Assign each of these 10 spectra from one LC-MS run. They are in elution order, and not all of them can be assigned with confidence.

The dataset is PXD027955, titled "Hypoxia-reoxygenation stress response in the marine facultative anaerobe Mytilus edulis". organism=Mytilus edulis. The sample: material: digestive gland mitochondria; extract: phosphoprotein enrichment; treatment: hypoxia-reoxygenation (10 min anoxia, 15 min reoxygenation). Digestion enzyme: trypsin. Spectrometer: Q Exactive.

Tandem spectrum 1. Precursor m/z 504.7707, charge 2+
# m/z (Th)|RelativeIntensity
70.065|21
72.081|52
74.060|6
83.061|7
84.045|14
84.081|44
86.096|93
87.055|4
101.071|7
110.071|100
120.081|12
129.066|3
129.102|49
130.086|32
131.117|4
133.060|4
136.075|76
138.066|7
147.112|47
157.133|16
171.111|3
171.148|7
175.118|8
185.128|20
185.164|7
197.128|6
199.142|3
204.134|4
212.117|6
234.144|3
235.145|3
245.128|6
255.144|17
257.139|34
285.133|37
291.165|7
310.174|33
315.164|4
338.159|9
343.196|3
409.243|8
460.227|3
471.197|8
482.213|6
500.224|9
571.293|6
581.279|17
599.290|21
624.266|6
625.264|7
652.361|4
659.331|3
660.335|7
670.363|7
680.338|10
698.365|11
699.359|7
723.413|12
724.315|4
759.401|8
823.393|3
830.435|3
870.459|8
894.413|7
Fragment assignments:
  147.112 y1+ +K
  310.174 y2+ +Y
  409.243 y3+ +V
  652.361 y6+ +GSV
  870.459 y8+ +FA
  285.133 b2+ +HF
  500.224 b5+ +AGS
  599.290 b6+ +V
  698.365 b7+ +V
  129.102 y1-H2O+
  130.086 y1-NH3+
  338.159 b3-H2O+
  482.213 b5-H2O+
  581.279 b6-H2O+
  680.338 b7-H2O+
  257.139 a2+
  571.293 a6+
  670.363 a7+
  101.071 int(AG-CO)
  129.066 int(AG)
  171.148 int(VV-CO)
  199.142 int(VV)
  315.164 int(AGSV)
  343.196 int(GSVV)
  72.081 V immonium
  84.081 K-NH3 immonium
  110.071 H immonium
  120.081 F immonium
  136.075 Y immonium
Hits:
- HFAGSVVYK selected as M+1 (confidence 99%)
Calculated monoisotopic mass: 1006.5236 Da
Source protein: MYO1 (MEDL_47296, A0A8S3TTT4)

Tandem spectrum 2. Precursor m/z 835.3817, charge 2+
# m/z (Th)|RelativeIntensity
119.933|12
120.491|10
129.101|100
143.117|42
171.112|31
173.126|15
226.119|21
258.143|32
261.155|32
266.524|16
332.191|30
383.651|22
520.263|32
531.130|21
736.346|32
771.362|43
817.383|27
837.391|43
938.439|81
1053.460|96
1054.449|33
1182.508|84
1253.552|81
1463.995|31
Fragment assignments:
  261.155 y2+ +NK
  332.191 y3+ +A
  520.263 y5+ +ST
  736.346 y7+ +TD
  837.391 y8+ +T
  938.439 y9+ +T
  1053.460 y10+ +D
  1182.508 y11+ +E
  1253.552 y12+ +A
  171.112 b2+ +GL
  258.143 b3+ +S
  129.101 y1-H2O+
  143.117 a2+
Hits:
- GLSGTAEDTTTDSTANK selected as M+1 (confidence 99%)
Calculated monoisotopic mass: 1667.7486 Da
Source protein: SPAG9 (MEDL_18120, A0A8S3R385)

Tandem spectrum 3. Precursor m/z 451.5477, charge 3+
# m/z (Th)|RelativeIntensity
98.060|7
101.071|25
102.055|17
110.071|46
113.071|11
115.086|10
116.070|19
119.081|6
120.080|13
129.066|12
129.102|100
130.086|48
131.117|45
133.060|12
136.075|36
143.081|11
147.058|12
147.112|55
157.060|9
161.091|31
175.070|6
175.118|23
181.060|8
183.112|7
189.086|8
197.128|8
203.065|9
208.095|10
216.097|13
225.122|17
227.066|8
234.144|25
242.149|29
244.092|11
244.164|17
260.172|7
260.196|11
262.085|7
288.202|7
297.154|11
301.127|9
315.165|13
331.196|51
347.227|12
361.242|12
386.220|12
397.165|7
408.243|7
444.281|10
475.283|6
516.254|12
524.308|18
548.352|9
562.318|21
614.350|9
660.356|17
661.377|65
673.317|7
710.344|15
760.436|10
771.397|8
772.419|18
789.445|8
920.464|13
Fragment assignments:
  147.112 y1+ +K
  260.196 y2+ +L
  361.242 y3+ +T
  524.308 y4+ +Y
  661.377 y5+ +H
  760.436 y6+ +V
  920.464 y7+ +C[+57.0215]
  189.086 b2+ +TS
  129.102 y1-H2O+
  130.086 y1-NH3+
  516.254 y8-NH3++
  161.091 a2+
  397.165 int(C[+57.0215]VH)
  101.071 Q immonium
  110.071 H immonium
  136.075 Y immonium
Hits:
- TSDQC[+57.0215]VHYTLK selected as M+1 (confidence 98%)
Calculated monoisotopic mass: 1350.6238 Da
Source protein: Sema domain-containing protein (MEDL_48311, A0A8S3TZ98)

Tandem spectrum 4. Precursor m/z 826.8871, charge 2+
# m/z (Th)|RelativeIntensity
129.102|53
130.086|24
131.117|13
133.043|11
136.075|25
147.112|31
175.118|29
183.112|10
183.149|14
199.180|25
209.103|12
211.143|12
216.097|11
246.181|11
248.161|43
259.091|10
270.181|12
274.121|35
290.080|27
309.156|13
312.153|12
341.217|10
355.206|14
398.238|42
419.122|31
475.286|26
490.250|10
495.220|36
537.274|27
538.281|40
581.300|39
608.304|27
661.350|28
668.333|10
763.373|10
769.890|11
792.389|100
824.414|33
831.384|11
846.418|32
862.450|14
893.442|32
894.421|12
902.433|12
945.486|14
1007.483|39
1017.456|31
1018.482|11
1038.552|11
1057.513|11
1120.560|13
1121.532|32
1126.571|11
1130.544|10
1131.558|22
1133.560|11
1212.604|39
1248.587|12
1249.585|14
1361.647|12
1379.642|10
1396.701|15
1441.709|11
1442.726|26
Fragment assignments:
  147.112 y1+ +K
  248.161 y2+ +T
  495.220 y4+ +SC[+57.0215]
  608.304 y5+ +L
  792.389 y7+ +PS
  893.442 y8+ +T
  1007.483 y9+ +N
  1120.560 y10+ +L
  274.121 b2+ +IC[+57.0215]
  129.102 y1-H2O+
  130.086 y1-NH3+
  419.122 int(C[+57.0215]EE)
  133.043 C(cam) immonium
Hits:
- IC[+57.0215]EELNTPSLSC[+57.0215]TK selected as M+1 (confidence 99%)
Calculated monoisotopic mass: 1650.7593 Da

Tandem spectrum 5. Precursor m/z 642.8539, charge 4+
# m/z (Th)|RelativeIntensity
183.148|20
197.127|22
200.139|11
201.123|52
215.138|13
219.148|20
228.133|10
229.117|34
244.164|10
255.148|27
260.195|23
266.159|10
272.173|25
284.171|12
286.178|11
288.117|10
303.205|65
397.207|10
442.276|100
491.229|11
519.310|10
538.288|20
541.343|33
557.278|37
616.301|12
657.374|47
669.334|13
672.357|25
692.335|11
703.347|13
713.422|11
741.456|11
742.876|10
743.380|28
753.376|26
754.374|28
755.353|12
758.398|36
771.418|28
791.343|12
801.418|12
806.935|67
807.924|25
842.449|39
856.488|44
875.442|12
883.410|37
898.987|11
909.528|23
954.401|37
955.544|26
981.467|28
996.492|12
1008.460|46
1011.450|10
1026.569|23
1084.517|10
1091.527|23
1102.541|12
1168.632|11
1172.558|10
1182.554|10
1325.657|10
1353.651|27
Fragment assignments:
  260.195 y2+ +IK
  519.310 y5+ +STA
  657.374 y12++
  758.398 y14++ +SD
  806.935 y15++ +P
  538.288 y15+++
  842.449 y16++ +A
  898.987 y17++ +L
  229.117 b2+ +VE
  672.357 b6+
  771.418 b7+ +V
  955.544 b9+ +LA
  201.123 a2+
Hits:
- VELSKDVLAPSDGPREELISTAIK selected as M+1 (confidence 90%)
Calculated monoisotopic mass: 2566.3854 Da
Source protein: Peroxisomal membrane protein PEX14 (MEDL_43298, A0A8S3TNN7)

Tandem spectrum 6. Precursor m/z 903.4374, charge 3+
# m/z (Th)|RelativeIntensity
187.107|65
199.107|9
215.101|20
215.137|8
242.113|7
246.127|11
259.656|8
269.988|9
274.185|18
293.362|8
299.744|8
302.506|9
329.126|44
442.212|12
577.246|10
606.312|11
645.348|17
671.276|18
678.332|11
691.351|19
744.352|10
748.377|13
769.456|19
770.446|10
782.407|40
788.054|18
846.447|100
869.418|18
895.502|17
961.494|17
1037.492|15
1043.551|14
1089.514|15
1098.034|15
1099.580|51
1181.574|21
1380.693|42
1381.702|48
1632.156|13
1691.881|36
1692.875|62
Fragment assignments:
  274.185 y2+ +VR
  645.348 y5+ +LEE
  782.407 y6+ +H
  895.502 y7+ +I
  1099.580 y9+ +GF
  1380.693 y12+ +GSH
  1691.881 y15+ +PTL
  846.447 y15++
  1181.574 y21++
  788.054 y21+++
  215.101 b2+ +DV
  187.107 a2+
  199.107 int(PT)
  215.137 int(TL)
  329.126 int(PAC[+57.0215])
  442.212 int(PAC[+57.0215]L)
  671.276 int(PAC[+57.0215]LND)
  1381.702 y12+ iso1
  1692.875 y15+ iso1
Hits:
- DVMPAC[+57.0215]LNDPTLGSHGFIHLEEVR selected as M+1 (confidence 90%)
Calculated monoisotopic mass: 2706.2894 Da
Source protein: EPHX4 (MEDL_55303, A0A8S3ULQ1)

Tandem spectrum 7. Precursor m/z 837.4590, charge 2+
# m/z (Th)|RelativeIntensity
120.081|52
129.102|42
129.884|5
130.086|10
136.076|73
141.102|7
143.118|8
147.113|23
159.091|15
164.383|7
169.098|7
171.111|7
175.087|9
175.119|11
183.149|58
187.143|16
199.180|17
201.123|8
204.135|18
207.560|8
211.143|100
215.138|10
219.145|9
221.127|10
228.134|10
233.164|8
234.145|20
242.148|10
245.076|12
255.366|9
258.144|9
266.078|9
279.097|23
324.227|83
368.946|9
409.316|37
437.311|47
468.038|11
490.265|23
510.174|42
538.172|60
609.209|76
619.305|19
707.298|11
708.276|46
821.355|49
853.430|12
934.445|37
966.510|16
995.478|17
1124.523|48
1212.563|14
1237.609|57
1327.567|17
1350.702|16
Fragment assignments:
  147.113 y1+ +K
  619.305 y5+
  995.478 y8+ +FTQ
  1124.523 y9+ +E
  1237.609 y10+ +I
  1350.702 y11+ +I
  211.143 b2+ +LP
  324.227 b3+ +L
  437.311 b4+ +I
  129.102 y1-H2O+
  130.086 y1-NH3+
  258.144 y2-NH3+
  183.149 a2+
  409.316 a4+
  120.081 F immonium
Hits:
- LPLIIEFTQE[+57.0215]SAQK (confidence 25%)
- LPLIIEFTQESAQK[+57.0215] (confidence 15%)

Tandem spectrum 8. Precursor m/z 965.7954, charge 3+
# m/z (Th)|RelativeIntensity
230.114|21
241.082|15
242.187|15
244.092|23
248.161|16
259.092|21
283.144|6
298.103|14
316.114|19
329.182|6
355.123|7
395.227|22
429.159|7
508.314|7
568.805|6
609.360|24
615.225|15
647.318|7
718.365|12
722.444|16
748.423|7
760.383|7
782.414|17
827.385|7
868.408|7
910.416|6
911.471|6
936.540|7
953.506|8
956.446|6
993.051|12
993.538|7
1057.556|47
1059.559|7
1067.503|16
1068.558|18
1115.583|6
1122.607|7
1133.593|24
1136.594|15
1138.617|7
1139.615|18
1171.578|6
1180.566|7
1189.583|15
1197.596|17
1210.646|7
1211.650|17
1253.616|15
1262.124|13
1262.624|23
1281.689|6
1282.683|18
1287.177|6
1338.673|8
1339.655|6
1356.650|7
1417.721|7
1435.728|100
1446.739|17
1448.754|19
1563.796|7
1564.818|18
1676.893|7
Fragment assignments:
  248.161 y2+ +TK
  395.227 y3+ +F
  508.314 y4+ +L
  609.360 y5+ +T
  722.444 y6+ +I
  936.540 y8+ +DV
  1122.607 y10+ +DA
  1338.673 y12+ +SE
  1435.728 y13+ +P
  718.365 y13++
  782.414 y14++ +K
  1676.893 y15+ +L
  953.506 y17++ +TQ
  1068.558 y19++ +ET
  1197.596 y21++ +EE
  1262.124 y22++ +E
  244.092 b3+ +GEG
  1417.721 y13-H2O+
  1059.559 y19-H2O++
  1253.616 y22-NH3++
  355.123 b4-H2O+
  230.114 int(TQ)
  241.082 int(EE-H2O)
  242.187 int(LK)
  259.092 int(EE)
  298.103 int(EGE-H2O)
  316.114 int(EGE)
  429.159 int(PSED)
  615.225 int(PSEDAD)
  1262.624 y22++ iso1
Hits:
- GEGEEEEETTQLKPSEDADVITLFTK (confidence 99%)
Calculated monoisotopic mass: 2894.3557 Da
Source protein: Translocon-associated protein subunit alpha (MEDL_60177, A0A8S3V1R7)

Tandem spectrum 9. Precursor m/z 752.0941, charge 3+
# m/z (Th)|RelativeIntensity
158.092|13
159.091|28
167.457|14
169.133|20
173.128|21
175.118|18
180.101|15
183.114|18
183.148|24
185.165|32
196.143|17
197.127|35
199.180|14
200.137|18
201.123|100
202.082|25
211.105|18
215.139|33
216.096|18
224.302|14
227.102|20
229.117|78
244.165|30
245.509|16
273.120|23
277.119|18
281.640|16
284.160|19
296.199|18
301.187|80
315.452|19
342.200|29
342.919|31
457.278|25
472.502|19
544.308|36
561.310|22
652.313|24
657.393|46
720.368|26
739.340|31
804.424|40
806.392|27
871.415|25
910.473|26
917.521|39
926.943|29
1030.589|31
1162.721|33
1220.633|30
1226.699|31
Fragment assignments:
  244.165 y2+ +PK
  301.187 y3+ +G
  457.278 y5+ +GV
  544.308 y6+ +S
  657.393 y7+ +L
  804.424 y8+ +M[+15.9949]
  917.521 y9+ +L
  1030.589 y10+ +L
  1226.699 y12+ +PV
  229.117 b2+ +EV
  342.200 b3+ +I
  284.160 y3-NH3+
  1162.721 y12-CH4SO+
  211.105 b2-H2O+
  201.123 a2+
  169.133 int(PV-CO)
  197.127 int(PV)
  202.082 int(NS)
  273.120 int(SGGA)
Hits:
- EVILSGGAVNSPVLLM[+15.9949]LSGVGPK selected as M+1 (confidence 95%)
Calculated monoisotopic mass: 2252.2450 Da
Source protein: Glucose dehydrogenase [FAD, quinone] (MEDL_35657, A0A8S3SND2)

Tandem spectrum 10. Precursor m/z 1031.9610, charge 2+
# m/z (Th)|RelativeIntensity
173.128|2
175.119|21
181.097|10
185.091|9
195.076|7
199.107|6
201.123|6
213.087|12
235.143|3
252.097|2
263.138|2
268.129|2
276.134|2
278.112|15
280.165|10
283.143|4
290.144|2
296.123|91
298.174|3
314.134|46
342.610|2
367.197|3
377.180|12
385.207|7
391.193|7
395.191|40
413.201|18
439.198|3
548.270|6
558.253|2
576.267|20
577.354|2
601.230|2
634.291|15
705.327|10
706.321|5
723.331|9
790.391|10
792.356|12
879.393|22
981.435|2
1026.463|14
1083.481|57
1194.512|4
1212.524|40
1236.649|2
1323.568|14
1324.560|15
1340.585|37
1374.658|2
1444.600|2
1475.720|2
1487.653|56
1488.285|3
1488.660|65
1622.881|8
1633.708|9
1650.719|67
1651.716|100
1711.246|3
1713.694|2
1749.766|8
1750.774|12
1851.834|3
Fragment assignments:
  175.119 y1+ +R
  290.144 y2+ +D
  391.193 y3+ +T
  634.291 y5+ +GW
  705.327 y6+ +A
  792.356 y7+ +S
  879.393 y8+ +S
  1026.463 y9+ +F
  1083.481 y10+ +G
  1212.524 y11+ +E
  1340.585 y12+ +Q
  1487.653 y13+ +F
  1650.719 y14+ +Y
  1749.766 y15+ +V
  213.087 b2+ +DP
  314.134 b3+ +T
  413.201 b4+ +V
  576.267 b5+ +Y
  723.331 b6+ +F
  1194.512 y11-H2O+
  1323.568 y12-NH3+
  195.076 b2-H2O+
  296.123 b3-H2O+
  395.191 b4-H2O+
  558.253 b5-H2O+
  185.091 a2+
  385.207 a4+
  548.270 a5+
  173.128 int(TV-CO)
  181.097 int(PT-H2O)
  199.107 int(PT)
  201.123 int(TV)
  235.143 int(VY-CO)
  263.138 int(VY)
  276.134 int(FQ)
  280.165 int(PTV-H2O)
  298.174 int(PTV)
  439.198 int(YFQ)
  1488.660 y13+ iso1
  1651.716 y14+ iso1
  1750.774 y15+ iso1
Hits:
- DPTVYFQEGFSSAGWTDR (confidence 99%)
Calculated monoisotopic mass: 2061.9068 Da